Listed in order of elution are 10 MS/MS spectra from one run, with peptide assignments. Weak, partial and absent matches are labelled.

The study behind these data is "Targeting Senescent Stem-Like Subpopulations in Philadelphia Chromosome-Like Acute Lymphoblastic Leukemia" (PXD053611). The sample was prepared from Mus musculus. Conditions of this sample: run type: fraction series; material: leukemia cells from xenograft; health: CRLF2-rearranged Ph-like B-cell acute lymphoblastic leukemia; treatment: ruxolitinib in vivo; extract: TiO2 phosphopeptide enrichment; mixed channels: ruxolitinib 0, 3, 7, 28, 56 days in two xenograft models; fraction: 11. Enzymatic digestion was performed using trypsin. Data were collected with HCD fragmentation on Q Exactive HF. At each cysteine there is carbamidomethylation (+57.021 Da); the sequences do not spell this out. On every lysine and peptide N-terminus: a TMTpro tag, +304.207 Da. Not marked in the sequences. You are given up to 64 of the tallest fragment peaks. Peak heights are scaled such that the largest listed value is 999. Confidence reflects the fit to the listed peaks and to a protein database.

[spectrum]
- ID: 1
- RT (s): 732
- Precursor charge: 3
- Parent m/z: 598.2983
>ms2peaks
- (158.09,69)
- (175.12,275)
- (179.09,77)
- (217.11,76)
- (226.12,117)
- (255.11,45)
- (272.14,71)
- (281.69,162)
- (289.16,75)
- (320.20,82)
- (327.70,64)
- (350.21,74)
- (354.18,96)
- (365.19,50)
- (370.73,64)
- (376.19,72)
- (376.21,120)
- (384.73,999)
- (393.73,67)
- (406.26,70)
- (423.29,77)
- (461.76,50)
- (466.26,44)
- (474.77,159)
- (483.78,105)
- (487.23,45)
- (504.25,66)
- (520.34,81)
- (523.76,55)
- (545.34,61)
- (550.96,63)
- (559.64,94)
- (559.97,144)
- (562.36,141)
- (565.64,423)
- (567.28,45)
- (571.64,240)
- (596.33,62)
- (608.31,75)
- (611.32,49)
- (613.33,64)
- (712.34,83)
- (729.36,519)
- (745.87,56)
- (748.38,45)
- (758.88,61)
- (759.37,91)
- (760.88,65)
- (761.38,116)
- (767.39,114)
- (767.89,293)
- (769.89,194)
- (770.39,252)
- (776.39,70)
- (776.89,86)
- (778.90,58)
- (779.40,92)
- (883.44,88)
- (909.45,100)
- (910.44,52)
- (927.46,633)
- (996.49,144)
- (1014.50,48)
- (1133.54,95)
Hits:
- TRHS[Phospho]PTPQQSNR	very high
Mods: phosphorylation on S4
Interpreted peaks: 158.09 = y1-NH3, 175.12 = y1, 226.12 = int(PQ), 272.14 = y2-NH3, 281.69 = b2^2, 289.16 = y2, 350.21 = b3^2, 354.18 = int(PQQ), 365.19 = y6^2, 376.19 = y3, 384.73 = b4-H3PO4^2, 406.26 = b1, 483.78 = b6-H3PO4^2, 487.23 = y4-NH3, 504.25 = y4, 523.76 = b6-H2O^2, 545.34 = b2-NH3, 562.36 = b2, 565.64 = precursor-H3PO4^3, 567.28 = y10-H3PO4^2, 596.33 = b8-H3PO4^2, 712.34 = y6-NH3, 729.36 = y6, 909.45 = y8-H2O, 910.44 = y8-NH3, 927.46 = y8, 996.49 = y9-H3PO4, 1133.54 = y10-H3PO4

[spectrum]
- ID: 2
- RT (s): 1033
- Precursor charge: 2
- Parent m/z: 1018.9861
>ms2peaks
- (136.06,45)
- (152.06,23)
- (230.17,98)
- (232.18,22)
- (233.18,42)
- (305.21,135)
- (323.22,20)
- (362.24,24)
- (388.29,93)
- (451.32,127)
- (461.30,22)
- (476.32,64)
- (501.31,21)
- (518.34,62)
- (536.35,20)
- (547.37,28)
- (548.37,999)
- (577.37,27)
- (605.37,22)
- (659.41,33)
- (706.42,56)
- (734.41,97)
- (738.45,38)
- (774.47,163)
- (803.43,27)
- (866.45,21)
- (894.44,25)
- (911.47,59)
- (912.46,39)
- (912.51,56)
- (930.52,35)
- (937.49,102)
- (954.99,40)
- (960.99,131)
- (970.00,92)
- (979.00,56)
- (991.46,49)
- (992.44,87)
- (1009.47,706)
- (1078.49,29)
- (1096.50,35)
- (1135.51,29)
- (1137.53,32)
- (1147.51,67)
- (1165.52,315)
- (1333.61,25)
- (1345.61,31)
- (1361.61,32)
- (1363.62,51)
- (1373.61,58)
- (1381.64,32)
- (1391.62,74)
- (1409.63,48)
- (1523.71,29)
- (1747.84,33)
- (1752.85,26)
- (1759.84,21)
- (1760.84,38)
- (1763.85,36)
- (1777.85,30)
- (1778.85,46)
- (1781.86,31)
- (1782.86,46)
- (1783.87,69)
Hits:
- GRSECDSS[Phospho]PEPK	very high
Mods: phosphorylation on S8
Interpreted peaks: 305.21 = whole tag, 362.24 = b1, 451.32 = y1, 501.31 = b2-NH3, 518.34 = b2, 548.37 = y2, 577.37 = a3, 605.37 = b3, 659.41 = y3-H2O, 706.42 = a4, 734.41 = b4, 774.47 = y4, 866.45 = a5, 894.44 = b5, 930.52 = y6-H3PO4, 970.00 = precursor-H3PO4^2, 991.46 = b6-H2O, 992.44 = b6-NH3, 1009.47 = b6, 1078.49 = b7-H2O, 1096.50 = b7, 1165.52 = b8-H3PO4, 1391.62 = b10-H3PO4

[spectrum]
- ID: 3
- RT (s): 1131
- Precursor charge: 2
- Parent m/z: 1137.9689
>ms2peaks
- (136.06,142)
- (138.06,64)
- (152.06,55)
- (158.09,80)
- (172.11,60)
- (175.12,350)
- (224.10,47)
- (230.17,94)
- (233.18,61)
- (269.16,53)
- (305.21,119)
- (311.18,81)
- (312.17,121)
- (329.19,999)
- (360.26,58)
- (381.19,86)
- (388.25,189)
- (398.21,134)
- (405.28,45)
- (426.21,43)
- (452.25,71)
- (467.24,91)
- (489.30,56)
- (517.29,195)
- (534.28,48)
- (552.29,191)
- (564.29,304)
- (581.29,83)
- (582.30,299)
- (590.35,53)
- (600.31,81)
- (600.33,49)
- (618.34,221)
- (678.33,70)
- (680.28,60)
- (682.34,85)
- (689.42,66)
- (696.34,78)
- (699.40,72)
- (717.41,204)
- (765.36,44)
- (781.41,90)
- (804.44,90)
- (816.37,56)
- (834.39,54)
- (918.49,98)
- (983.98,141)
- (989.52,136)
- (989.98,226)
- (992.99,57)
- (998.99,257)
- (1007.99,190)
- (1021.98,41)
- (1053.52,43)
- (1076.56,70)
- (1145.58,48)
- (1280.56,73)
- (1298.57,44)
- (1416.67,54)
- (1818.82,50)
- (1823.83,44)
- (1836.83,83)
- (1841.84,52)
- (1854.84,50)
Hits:
- M[Oxidation]ETVSNASS[Phospho]SSNPSS[Phospho]PGR	very low
- M[Oxidation]ETVSNAS[Phospho]SSSNPSS[Phospho]PGR	very low
- M[Oxidation]ETVSNASSSS[Phospho]NPSS[Phospho]PGR	very low
- M[Oxidation]ETVSNASSS[Phospho]SNPSS[Phospho]PGR	very low
Positional isomers that this scan does not fully resolve.
Interpreted peaks (top candidate): 158.09 = y1-NH3, 175.12 = y1, 305.21 = whole tag, 311.18 = y3-H2O, 312.17 = y3-NH3, 329.19 = y3, 398.21 = y4-H3PO4, 452.25 = b1, 517.29 = b2-CH4SO, 581.29 = b2, 582.30 = y6-H3PO4, 618.34 = b3-CH4SO, 680.28 = y6, 682.34 = b3, 696.34 = y7-H3PO4, 717.41 = b4-CH4SO, 781.41 = b4, 804.44 = b5-CH4SO, 918.49 = b6-CH4SO, 989.52 = b7-CH4SO, 1053.52 = b7, 1076.56 = b8-CH4SO

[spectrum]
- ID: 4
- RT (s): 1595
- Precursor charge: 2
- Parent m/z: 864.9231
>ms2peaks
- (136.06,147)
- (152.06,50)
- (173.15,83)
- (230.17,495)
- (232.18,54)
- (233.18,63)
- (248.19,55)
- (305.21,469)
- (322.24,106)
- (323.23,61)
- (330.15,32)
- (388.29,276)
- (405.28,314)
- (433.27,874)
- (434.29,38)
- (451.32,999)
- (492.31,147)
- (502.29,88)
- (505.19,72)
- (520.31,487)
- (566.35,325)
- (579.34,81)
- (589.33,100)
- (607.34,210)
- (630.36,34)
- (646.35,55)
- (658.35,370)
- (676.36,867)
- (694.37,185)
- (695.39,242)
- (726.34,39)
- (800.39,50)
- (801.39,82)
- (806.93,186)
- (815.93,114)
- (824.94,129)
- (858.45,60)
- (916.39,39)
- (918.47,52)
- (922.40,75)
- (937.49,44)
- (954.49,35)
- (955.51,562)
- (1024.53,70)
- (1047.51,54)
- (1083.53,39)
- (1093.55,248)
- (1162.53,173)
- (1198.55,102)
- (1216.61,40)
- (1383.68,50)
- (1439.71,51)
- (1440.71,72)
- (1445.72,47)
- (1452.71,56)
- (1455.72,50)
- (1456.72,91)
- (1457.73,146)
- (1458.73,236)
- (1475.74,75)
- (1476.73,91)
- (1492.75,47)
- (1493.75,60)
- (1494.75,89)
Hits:
- QSSS[Phospho]PYEDK	very high
Mods: phosphorylation on S4
Interpreted peaks: 305.21 = whole tag, 405.28 = a1, 433.27 = b1, 434.29 = y1-NH3, 451.32 = y1, 492.31 = a2, 502.29 = b2-H2O, 505.19 = int(PYED), 520.31 = b2, 566.35 = y2, 579.34 = a3, 589.33 = b3-H2O, 607.34 = b3, 676.36 = b4-H3PO4, 695.39 = y3, 815.93 = precursor-H3PO4^2, 858.45 = y4, 937.49 = y5-H2O, 955.51 = y5, 1024.53 = y6-H3PO4

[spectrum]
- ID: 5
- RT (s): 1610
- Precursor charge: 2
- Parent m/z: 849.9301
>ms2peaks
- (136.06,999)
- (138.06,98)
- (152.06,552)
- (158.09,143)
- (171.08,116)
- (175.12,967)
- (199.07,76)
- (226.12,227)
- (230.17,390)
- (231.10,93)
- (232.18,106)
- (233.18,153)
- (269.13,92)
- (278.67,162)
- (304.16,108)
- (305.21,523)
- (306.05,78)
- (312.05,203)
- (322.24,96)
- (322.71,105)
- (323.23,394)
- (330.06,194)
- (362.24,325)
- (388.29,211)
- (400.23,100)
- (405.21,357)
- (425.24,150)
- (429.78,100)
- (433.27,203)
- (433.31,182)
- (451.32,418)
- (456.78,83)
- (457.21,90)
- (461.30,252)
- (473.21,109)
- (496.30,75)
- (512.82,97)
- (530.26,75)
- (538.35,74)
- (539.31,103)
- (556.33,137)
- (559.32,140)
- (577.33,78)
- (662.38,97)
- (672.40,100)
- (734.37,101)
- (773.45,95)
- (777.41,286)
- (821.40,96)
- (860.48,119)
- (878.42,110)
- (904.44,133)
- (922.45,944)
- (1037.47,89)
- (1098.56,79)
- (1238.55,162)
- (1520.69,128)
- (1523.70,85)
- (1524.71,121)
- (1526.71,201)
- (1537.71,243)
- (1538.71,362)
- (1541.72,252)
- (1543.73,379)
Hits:
- GVSNDTSSLETER	very high
Mods: only the fixed ones
Interpreted peaks: 158.09 = y1-NH3, 175.12 = y1, 304.16 = y2, 305.21 = whole tag, 362.24 = b1, 405.21 = y3, 433.31 = a2, 461.30 = b2, 662.38 = b4, 734.37 = y6, 777.41 = b5, 821.40 = y7, 904.44 = y8-H2O, 922.45 = y8, 1037.47 = y9, 1238.55 = y11

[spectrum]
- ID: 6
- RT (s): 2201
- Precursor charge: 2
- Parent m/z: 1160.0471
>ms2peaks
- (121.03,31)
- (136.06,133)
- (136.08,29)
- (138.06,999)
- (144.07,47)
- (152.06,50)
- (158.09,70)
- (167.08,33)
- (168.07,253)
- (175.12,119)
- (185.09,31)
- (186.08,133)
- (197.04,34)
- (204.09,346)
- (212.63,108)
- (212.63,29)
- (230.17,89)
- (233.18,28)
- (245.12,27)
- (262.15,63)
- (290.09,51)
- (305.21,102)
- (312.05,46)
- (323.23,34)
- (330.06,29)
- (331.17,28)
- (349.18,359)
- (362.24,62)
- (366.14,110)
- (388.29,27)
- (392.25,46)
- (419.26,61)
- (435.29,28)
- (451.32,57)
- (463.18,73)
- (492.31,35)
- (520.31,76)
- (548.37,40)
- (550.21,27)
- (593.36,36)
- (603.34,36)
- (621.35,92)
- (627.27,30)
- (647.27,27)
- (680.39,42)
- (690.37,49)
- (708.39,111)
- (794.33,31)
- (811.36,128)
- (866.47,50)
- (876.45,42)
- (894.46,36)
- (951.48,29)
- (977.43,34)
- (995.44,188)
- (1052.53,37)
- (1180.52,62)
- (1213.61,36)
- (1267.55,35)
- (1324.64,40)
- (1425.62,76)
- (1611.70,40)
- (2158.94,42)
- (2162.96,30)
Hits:
- GGTTSWGTSGQPSPSYDSSR	very high
Mods: only the fixed ones
Interpreted peaks: 136.08 = Y immonium, 158.09 = y1-NH3, 175.12 = y1, 245.12 = y2-NH3, 262.15 = y2, 305.21 = whole tag, 331.17 = y3-H2O, 349.18 = y3, 362.24 = b1, 419.26 = b2, 463.18 = int(PSYD), 492.31 = a3, 520.31 = b3, 550.21 = int(PSYDS), 593.36 = a4, 603.34 = b4-H2O, 621.35 = b4, 627.27 = y5, 647.27 = int(PSPSYD), 680.39 = a5, 690.37 = b5-H2O, 708.39 = b5, 794.33 = y7-NH3, 811.36 = y7, 866.47 = a6, 876.45 = b6-H2O, 894.46 = b6, 951.48 = b7, 977.43 = y9-H2O, 995.44 = y9, 1052.53 = b8, 1180.52 = y11, 1267.55 = y12, 1324.64 = b11, 1425.62 = y14, 1611.70 = y15

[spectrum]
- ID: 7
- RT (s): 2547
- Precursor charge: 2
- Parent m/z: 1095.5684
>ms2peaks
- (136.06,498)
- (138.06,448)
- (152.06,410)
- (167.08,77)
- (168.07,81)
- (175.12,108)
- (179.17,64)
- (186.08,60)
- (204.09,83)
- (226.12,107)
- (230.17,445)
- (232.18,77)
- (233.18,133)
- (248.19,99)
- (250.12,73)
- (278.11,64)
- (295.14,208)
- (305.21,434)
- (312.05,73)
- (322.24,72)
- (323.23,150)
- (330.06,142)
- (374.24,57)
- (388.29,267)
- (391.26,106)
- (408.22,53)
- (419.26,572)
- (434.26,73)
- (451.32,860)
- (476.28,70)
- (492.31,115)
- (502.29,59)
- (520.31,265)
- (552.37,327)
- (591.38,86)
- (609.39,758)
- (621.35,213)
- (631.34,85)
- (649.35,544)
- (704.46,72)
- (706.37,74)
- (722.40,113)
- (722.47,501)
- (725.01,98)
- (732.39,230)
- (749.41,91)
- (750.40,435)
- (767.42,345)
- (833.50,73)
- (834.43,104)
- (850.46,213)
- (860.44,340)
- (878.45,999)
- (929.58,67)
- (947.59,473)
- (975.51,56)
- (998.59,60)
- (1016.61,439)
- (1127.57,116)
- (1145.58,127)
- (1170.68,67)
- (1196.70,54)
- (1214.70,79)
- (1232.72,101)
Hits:
- NTETQPTS[Phospho]PQLGTK	high
Mods: phosphorylation on S8
Interpreted peaks: 226.12 = int(QP), 305.21 = whole tag, 391.26 = a1, 419.26 = b1, 451.32 = y1, 492.31 = a2, 502.29 = b2-H2O, 520.31 = b2, 552.37 = y2, 591.38 = y3-H2O, 609.39 = y3, 621.35 = a3, 631.34 = b3-H2O, 649.35 = b3, 704.46 = y4-H2O, 722.40 = a4, 722.47 = y4, 732.39 = b4-H2O, 750.40 = b4, 833.50 = y5-NH3, 850.46 = a5, 860.44 = b5-H2O, 878.45 = b5, 929.58 = y6-H2O, 947.59 = y6, 975.51 = b6, 1016.61 = y7-H3PO4, 1145.58 = b8-H3PO4, 1214.70 = y9-H3PO4

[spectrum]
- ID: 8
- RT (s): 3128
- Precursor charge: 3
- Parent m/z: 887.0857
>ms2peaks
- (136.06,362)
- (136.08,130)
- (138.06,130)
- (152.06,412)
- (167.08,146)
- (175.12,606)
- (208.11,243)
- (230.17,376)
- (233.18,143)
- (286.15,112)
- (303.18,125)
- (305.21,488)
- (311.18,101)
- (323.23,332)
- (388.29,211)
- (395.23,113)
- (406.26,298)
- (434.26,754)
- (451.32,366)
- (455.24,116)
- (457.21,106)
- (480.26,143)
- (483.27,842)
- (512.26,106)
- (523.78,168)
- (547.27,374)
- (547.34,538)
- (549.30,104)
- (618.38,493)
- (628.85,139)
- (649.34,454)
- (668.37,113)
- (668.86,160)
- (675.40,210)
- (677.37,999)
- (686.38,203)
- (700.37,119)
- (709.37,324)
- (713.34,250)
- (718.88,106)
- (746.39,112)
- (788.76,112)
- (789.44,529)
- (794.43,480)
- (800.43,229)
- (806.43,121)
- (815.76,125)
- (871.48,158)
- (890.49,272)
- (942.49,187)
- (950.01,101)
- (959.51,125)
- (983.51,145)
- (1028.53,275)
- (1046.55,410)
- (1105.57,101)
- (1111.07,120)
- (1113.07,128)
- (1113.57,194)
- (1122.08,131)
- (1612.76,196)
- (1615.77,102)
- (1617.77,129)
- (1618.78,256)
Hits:
- ELAGNTS[Phospho]SPPLSPGRPS[Phospho]PM[Oxidation]QR	low
- ELAGNTSS[Phospho]PPLSPGRPS[Phospho]PM[Oxidation]QR	low
Positional isomers that this scan does not fully resolve.
Interpreted peaks (top candidate): 175.12 = y1, 286.15 = y2-NH3, 303.18 = y2, 305.21 = whole tag, 311.18 = int(PGR), 395.23 = int(SPPL), 406.26 = a1, 434.26 = b1, 483.27 = y4-CH4SO, 512.26 = y9-H3PO4^2, 547.27 = y4, 547.34 = b2, 549.30 = int(PPLSPG), 618.38 = b3, 675.40 = b4, 709.37 = y13-H3PO4^2, 713.34 = y6-H3PO4, 789.44 = b5, 890.49 = b6, 959.51 = b7-H3PO4, 1046.55 = b8-H3PO4, 1617.77 = b13-H2O, 1618.78 = b13-NH3

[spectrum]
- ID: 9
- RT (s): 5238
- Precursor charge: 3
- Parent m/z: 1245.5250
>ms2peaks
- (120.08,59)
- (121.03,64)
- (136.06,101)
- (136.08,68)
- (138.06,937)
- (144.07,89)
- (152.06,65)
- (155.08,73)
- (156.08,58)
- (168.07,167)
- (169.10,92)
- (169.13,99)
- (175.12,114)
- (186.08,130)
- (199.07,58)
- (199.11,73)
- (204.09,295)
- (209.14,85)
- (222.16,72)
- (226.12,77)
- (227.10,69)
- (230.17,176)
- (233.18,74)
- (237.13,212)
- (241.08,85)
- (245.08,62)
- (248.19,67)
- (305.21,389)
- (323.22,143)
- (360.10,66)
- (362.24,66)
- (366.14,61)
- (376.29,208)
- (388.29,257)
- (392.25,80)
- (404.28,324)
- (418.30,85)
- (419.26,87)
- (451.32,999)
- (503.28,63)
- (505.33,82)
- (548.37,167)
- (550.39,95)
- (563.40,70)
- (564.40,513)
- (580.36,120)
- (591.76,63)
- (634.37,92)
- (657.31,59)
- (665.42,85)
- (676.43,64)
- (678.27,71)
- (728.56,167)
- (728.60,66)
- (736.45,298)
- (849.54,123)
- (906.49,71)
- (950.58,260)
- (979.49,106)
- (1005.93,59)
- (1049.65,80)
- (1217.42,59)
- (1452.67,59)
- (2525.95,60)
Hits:
- VTETEDDS[Phospho]DS[Phospho]DSDDDEDDVHVTIGDIK	low
- VTETEDDS[Phospho]DSDS[Phospho]DDDEDDVHVTIGDIK	very low
- VTETEDDSDS[Phospho]DS[Phospho]DDDEDDVHVTIGDIK	very low
Positional isomers that this scan does not fully resolve.
Interpreted peaks (top candidate): 305.21 = whole tag, 360.10 = int(EDD), 376.29 = a1, 404.28 = b1, 451.32 = y1, 505.33 = b2, 564.40 = y2, 634.37 = b3, 736.45 = y4, 849.54 = y5, 950.58 = y6, 979.49 = b6, 1049.65 = y7

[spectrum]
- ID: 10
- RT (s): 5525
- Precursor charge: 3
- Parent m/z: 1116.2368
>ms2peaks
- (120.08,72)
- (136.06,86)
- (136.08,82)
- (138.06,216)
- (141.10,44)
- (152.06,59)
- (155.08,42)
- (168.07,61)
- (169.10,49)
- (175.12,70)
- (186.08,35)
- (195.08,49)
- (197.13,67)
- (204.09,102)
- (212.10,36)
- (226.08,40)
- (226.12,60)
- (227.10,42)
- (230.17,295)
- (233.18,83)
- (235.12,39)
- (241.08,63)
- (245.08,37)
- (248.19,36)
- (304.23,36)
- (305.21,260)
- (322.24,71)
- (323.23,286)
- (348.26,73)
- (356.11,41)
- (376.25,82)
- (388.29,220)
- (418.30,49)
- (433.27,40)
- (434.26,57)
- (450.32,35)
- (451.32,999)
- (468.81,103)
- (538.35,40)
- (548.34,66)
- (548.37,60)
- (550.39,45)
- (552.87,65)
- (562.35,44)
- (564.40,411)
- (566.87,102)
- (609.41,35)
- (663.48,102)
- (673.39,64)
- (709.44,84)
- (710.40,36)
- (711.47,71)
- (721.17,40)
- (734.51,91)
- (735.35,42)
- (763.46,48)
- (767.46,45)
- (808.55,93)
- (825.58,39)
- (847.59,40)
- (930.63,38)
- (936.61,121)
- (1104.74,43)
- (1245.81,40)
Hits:
- AKQPVIGDQNS[Phospho]DS[Phospho]DEM[Oxidation]LAVLK	very high
Mods: phosphorylation on S11, phosphorylation on S13 and oxidation on M16
Interpreted peaks: 305.21 = whole tag, 348.26 = a1, 376.25 = b1, 451.32 = y1, 468.81 = b3^2, 564.40 = y2, 566.87 = b5^2, 663.48 = y3, 709.44 = b8^2, 734.51 = y4, 808.55 = b2, 847.59 = y5, 930.63 = y6-CH4SO, 936.61 = b3, 1245.81 = b6